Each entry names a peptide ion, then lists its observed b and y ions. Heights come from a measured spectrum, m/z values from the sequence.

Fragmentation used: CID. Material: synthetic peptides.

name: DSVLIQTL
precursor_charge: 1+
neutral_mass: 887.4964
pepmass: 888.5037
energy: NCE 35
ms2:
  302.135: 8.0  # b3
  361.208: 12.0  # y3
  415.219: 26.0  # b4
  474.292: 8.0  # y4
  528.303: 61.0  # b5
  587.376: 10.0  # y5
  656.361: 38.0  # b6
  686.445: 5.0  # y6
  757.409: 100.0  # b7

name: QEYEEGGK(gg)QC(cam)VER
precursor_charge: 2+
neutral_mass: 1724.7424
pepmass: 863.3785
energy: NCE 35
ms2:
  258.108: 2.0  # b2
  304.162: 20.0  # y2
  403.230: 19.0  # y3
  421.172: 7.0  # b3
  467.232: 2.0  # y6^2+
  495.743: 1.0  # y7^2+
  524.254: 4.0  # y8^2+
  550.214: 4.0  # b4
  563.261: 60.0  # y4
  588.775: 29.0  # y9^2+
  653.296: 17.0  # y10^2+
  662.267: 10.0  # b10^2+
  679.257: 11.0  # b5
  691.319: 67.0  # y5
  734.828: 69.0  # y11^2+
  736.278: 5.0  # b6
  776.323: 4.0  # b12^2+
  793.300: 6.0  # b7
  799.349: 9.0  # y12^2+
  933.457: 13.0  # y6
  990.479: 28.0  # y7
  1035.438: 13.0  # b8
  1047.500: 100.0  # y8
  1163.496: 8.0  # b9
  1176.543: 42.0  # y9
  1305.585: 14.0  # y10
  1323.527: 1.0  # b10
  1422.595: 6.0  # b11
  1468.649: 10.0  # y11
  1551.638: 7.0  # b12

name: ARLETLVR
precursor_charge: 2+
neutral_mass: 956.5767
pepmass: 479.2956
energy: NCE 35
ms2:
  175.119: 63.0  # y1
  228.146: 18.0  # b2
  274.187: 8.0  # y2
  286.164: 5.0  # b5^2+
  341.230: 6.0  # b3
  342.706: 4.0  # b6^2+
  365.727: 4.0  # y6^2+
  387.271: 13.0  # y3
  392.240: 3.0  # b7^2+
  443.777: 13.0  # y7^2+
  470.272: 100.0  # b4
  488.319: 64.0  # y4
  571.320: 15.0  # b5
  617.362: 38.0  # y5
  684.404: 64.0  # b6
  730.446: 93.0  # y6
  783.472: 91.0  # b7

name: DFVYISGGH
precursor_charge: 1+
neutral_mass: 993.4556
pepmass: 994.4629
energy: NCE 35
ms2:
  357.152: 88.0  # y4
  362.171: 27.0  # b3
  470.236: 53.0  # y5
  525.234: 38.0  # b4
  633.299: 100.0  # y6
  638.318: 22.0  # b5
  725.350: 15.0  # b6
  732.367: 37.0  # y7
  782.372: 12.0  # b7
  839.393: 70.0  # b8
  879.436: 84.0  # y8

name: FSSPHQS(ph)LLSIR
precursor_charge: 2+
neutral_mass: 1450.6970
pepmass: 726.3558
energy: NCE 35
ms2:
  235.108: 7.0  # b2
  288.203: 9.0  # y2
  322.140: 4.0  # b3
  342.659: 2.0  # b6^2+
  375.235: 32.0  # y3
  419.193: 4.0  # b4
  426.158: 1.0  # b7^2+
  448.734: 2.0  # y7^2+
  482.700: 2.0  # b8^2+
  488.319: 22.0  # y4
  517.263: 92.0  # y8^2+
  539.242: 3.0  # b9^2+
  556.251: 14.0  # b5
  565.790: 100.0  # y9^2+
  582.758: 4.0  # b10^2+
  601.403: 23.0  # y5
  609.306: 38.0  # y10^2+
  639.300: 5.0  # b11^2+
  652.822: 7.0  # y11^2+
  684.310: 16.0  # b6
  768.402: 11.0  # y6
  851.308: 2.0  # b7
  896.460: 4.0  # y7
  964.392: 5.0  # b8
  1033.519: 9.0  # y8
  1077.476: 19.0  # b9
  1130.572: 7.0  # y9
  1164.509: 2.0  # b10
  1277.593: 8.0  # b11
  1304.636: 6.0  # y11

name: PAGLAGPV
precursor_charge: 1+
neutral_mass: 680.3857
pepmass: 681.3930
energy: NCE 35
ms2:
  215.139: 15.0  # y2
  226.119: 24.0  # b3
  272.160: 9.0  # y3
  339.203: 38.0  # b4
  343.198: 11.0  # y4
  410.240: 88.0  # b5
  456.282: 7.0  # y5
  467.261: 100.0  # b6
  513.303: 21.0  # y6
  564.314: 20.0  # b7
  584.340: 7.0  # y7

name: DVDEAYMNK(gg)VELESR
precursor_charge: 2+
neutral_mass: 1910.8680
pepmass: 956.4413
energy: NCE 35
ms2:
  330.130: 5.0  # b3
  391.194: 23.0  # y3
  459.172: 5.0  # b4
  487.767: 2.0  # y7^2+
  504.278: 41.0  # y4
  530.209: 16.0  # b5
  544.788: 3.0  # y8^2+
  610.309: 6.0  # y9^2+
  633.320: 85.0  # y5
  691.840: 14.0  # y10^2+
  693.273: 23.0  # b6
  727.359: 17.0  # y11^2+
  732.389: 75.0  # y6
  791.880: 23.0  # y12^2+
  824.313: 16.0  # b7
  849.394: 33.0  # y13^2+
  898.928: 7.0  # y14^2+
  938.356: 13.0  # b8
  974.527: 37.0  # y7
  1088.569: 86.0  # y8
  1180.494: 20.0  # b9
  1219.610: 100.0  # y9
  1279.562: 19.0  # b10
  1382.673: 78.0  # y10
  1408.605: 15.0  # b11
  1453.710: 20.0  # y11
  1521.689: 15.0  # b12
  1582.753: 2.0  # y12
  1650.732: 14.0  # b13
  1697.780: 2.0  # y13
  1737.764: 4.0  # b14

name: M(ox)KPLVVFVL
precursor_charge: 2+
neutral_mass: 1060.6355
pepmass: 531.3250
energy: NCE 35
ms2:
  231.170: 3.0  # y2
  276.138: 3.0  # b2
  378.239: 4.0  # y3
  416.243: 21.0  # b7^2+
  465.778: 100.0  # b8^2+
  477.307: 3.0  # y4
  585.343: 4.0  # b5
  684.411: 9.0  # b6
  786.512: 1.0  # y7
  831.480: 16.0  # b7
  930.548: 3.0  # b8

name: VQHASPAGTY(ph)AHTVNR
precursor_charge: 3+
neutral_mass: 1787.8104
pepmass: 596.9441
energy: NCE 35
ms2:
  228.134: 3.0  # b2
  289.162: 2.0  # y2
  313.672: 2.0  # y5^2+
  349.191: 1.0  # y6^2+
  365.193: 13.0  # b3
  388.230: 3.0  # y3
  436.230: 8.0  # b4
  470.705: 3.0  # y7^2+
  489.278: 9.0  # y4
  521.229: 100.0  # y8^2+
  523.262: 9.0  # b5
  546.729: 2.0  # b10^2+
  549.740: 10.0  # y9^2+
  582.248: 6.0  # b11^2+
  585.259: 42.0  # y10^2+
  626.337: 6.0  # y5
  633.785: 29.0  # y11^2+
  650.777: 2.0  # b12^2+
  677.301: 29.0  # y12^2+
  691.352: 2.0  # b7
  697.374: 2.0  # y6
  701.301: 1.0  # b13^2+
  712.820: 21.0  # y13^2+
  748.374: 1.0  # b8
  750.835: 1.0  # b14^2+
  781.349: 50.0  # y14^2+
  807.857: 5.0  # b15^2+
  845.378: 2.0  # y15^2+
  940.404: 2.0  # y7
  1098.473: 1.0  # y9
  1266.563: 1.0  # y11

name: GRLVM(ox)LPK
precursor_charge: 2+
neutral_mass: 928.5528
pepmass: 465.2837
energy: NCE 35
ms2:
  244.166: 62.5  # y2
  357.250: 6.2  # y3
  392.231: 12.5  # b7^2+
  426.282: 6.2  # b4
  573.318: 18.8  # b5
  686.402: 100.0  # b6
  716.438: 12.5  # y6

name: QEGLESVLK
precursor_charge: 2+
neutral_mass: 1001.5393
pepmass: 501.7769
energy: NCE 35
ms2:
  147.113: 4.0  # y1
  258.108: 7.0  # b2
  260.197: 14.0  # y2
  344.716: 1.0  # y6^2+
  359.265: 6.0  # y3
  373.226: 12.0  # y7^2+
  428.214: 3.0  # b4
  446.297: 58.0  # y4
  557.257: 8.0  # b5
  575.340: 100.0  # y5
  688.424: 4.0  # y6
  745.445: 41.0  # y7
  856.441: 2.0  # b8
  874.488: 1.0  # y8

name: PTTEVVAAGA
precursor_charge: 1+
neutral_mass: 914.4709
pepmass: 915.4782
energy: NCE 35
ms2:
  429.198: 8.0  # b4
  528.266: 14.0  # b5
  616.330: 1.0  # y7
  627.335: 33.0  # b6
  698.372: 35.0  # b7
  769.409: 100.0  # b8
  826.430: 33.0  # b9

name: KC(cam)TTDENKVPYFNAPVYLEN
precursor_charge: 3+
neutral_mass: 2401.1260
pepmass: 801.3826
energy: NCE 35
ms2:
  262.103: 3.0  # y2
  375.187: 3.0  # y3
  489.221: 6.0  # b8^2+
  538.756: 43.0  # b9^2+
  587.282: 4.0  # b10^2+
  606.255: 1.0  # b5
  637.319: 1.0  # y5
  668.814: 20.0  # b11^2+
  734.372: 13.0  # y6
  735.298: 10.0  # b6
  742.348: 15.0  # b12^2+
  777.404: 3.0  # y13^2+
  834.888: 52.0  # b14^2+
  849.341: 2.0  # b7
  883.414: 3.0  # b15^2+
  919.452: 3.0  # y8
  932.949: 69.0  # b16^2+
  956.460: 1.0  # y16^2+
  977.436: 7.0  # b8
  1006.984: 2.0  # y17^2+
  1014.480: 100.0  # b17^2+
  1066.520: 4.0  # y9
  1071.022: 73.0  # b18^2+
  1076.504: 2.0  # b9
  1135.544: 37.0  # b19^2+
  1137.523: 2.0  # y19^2+
  1326.636: 10.0  # y11

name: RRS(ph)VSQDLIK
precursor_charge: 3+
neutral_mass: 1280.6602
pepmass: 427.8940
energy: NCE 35
ms2:
  130.602: 9.0  # y2^2+
  147.113: 17.0  # y1
  157.108: 4.0  # b2^2+
  187.144: 2.0  # y3^2+
  240.608: 37.0  # b3^2+
  260.197: 4.0  # y2
  290.142: 3.0  # b4^2+
  313.210: 2.0  # b2
  333.658: 3.0  # b5^2+
  373.281: 26.0  # y3
  397.687: 8.0  # b6^2+
  401.737: 31.0  # y7^2+
  455.201: 100.0  # b7^2+
  480.208: 1.0  # b3
  488.308: 3.0  # y4
  511.743: 75.0  # b8^2+
  563.287: 3.0  # y9^2+
  568.285: 21.0  # b9^2+
  579.276: 3.0  # b4
  616.366: 7.0  # y5
  703.398: 11.0  # y6
  802.467: 6.0  # y7
  1022.478: 1.0  # b8